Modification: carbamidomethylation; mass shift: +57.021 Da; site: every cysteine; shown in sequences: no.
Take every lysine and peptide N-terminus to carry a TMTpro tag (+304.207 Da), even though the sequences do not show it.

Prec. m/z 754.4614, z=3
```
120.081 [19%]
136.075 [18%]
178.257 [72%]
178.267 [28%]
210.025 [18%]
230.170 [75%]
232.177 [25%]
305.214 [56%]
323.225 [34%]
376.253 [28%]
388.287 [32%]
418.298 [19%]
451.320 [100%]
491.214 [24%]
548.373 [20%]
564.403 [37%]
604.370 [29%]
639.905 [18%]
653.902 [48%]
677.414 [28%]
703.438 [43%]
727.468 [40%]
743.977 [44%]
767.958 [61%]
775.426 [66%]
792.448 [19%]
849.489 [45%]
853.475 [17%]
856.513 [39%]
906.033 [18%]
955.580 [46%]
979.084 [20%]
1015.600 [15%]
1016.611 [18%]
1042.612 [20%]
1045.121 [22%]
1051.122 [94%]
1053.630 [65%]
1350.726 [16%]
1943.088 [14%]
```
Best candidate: AGNLDKVVEYLK
How sure: near certain
Modifications: only the fixed ones; Elemental formula: C85[13C]21H176N18[15N]6O28; Precursor mass error: +0.5 ppm; Explained intensity: 49%; Protein match: Ankyrin-2 (Ank2, Q8C8R3); Location: 41-52
Peaks accounted for: [(451.320, "y1"), (564.403, "y2"), (727.468, "y3"), (856.513, "y4"), (955.580, "y5"), (743.977, "y7++"), (376.253, "b1"), (775.426, "b5"), (604.370, "b6++"), (653.902, "b7++"), (703.438, "b8++"), (767.958, "b9++"), (849.489, "b10++"), (906.033, "b11++"), (136.075, "immonium Y"), (305.214, "whole tag")]

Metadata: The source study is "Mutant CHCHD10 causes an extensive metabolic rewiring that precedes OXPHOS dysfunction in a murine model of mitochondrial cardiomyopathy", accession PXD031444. Organism: Mus musculus. Heart tissue was minced, homogenized and lysed in 9 M urea, 50 mM Tris pH 8 with phosphatase and protease inhibitors. LC-MS/MS was run on an Orbitrap Fusion Lumos. Sample details: material: heart. Protein digestion was performed with trypsin. Spectra were acquired by HCD fragmentation; the instrument was Orbitrap Fusion Lumos.